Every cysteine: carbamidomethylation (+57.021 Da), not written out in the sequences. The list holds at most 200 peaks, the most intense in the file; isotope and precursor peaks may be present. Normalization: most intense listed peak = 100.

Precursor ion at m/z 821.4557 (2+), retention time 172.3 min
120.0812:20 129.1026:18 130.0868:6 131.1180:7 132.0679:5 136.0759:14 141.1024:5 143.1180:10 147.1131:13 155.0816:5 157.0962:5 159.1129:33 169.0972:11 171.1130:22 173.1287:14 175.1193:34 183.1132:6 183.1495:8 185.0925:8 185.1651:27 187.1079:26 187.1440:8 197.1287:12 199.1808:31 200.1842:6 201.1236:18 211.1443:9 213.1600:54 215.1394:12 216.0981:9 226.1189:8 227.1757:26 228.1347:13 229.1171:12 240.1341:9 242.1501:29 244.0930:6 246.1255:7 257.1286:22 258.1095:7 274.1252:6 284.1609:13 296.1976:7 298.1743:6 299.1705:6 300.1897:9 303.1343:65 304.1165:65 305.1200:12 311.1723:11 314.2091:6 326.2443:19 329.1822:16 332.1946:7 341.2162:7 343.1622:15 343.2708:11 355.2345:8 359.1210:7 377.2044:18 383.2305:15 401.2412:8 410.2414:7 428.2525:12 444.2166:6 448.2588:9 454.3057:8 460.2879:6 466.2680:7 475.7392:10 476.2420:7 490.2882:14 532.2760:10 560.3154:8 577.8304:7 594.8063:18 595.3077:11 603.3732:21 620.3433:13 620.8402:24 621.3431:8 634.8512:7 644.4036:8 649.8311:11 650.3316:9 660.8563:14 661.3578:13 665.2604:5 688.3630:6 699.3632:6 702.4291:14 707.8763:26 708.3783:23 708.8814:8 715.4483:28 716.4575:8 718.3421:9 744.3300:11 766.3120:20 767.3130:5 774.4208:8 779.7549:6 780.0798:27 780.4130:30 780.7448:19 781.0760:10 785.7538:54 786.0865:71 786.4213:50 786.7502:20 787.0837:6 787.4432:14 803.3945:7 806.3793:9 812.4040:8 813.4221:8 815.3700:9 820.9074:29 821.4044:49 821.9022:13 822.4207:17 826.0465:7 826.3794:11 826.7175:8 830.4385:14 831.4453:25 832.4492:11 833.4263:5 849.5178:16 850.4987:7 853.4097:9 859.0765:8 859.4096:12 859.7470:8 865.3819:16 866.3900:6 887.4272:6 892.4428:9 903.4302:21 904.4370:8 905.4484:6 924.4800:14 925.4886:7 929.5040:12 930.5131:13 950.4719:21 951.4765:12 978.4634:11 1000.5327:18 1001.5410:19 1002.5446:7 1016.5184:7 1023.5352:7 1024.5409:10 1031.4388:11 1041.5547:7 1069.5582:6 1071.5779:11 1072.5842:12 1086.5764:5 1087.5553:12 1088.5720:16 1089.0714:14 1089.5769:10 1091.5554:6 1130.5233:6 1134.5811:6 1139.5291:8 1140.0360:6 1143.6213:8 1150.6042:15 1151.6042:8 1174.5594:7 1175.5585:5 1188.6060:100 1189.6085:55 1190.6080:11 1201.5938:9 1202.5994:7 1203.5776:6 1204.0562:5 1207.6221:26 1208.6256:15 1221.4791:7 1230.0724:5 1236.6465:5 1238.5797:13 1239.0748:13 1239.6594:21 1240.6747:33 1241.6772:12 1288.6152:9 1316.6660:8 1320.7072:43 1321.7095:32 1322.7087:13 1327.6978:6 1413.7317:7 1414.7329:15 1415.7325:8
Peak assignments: 175.1193 y1; 185.1651 a2; 213.1600 b2; 326.2443 b3; 454.3057 b4; 594.8063 y11(2+); 595.3077 y11(2+) isotope; 649.8311 y12-H2O(2+); 650.3316 y12-H2O(2+) isotope; 766.3120 y7; 767.3130 y7 isotope; 865.3819 y8; 866.3900 y8 isotope; 978.4634 y9; 1091.5554 y10; 1188.6060 y11; 1189.6085 y11 isotope; 1190.6080 y11 2nd isotope; 1316.6660 y12
Potential peptides: {"VLLQPLLVTCSAGDR": "99%"}
PTMs: only the fixed ones | Elemental formula: C71H124N20O22S | Calculated monoisotopic mass: 1640.8920 Da | Mass error: +3.0 ppm | Matched intensity: 15% | Cleavages seen: 8 of 14 | Order taken from the database: V1-L2, T9-D14

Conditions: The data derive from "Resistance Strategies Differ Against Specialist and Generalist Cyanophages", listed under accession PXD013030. Sample details: organism: Synechococcus; treatment: cyanophage infection. Digested with trypsin. Instrument used: Q Exactive. Fragmentation used: HCD.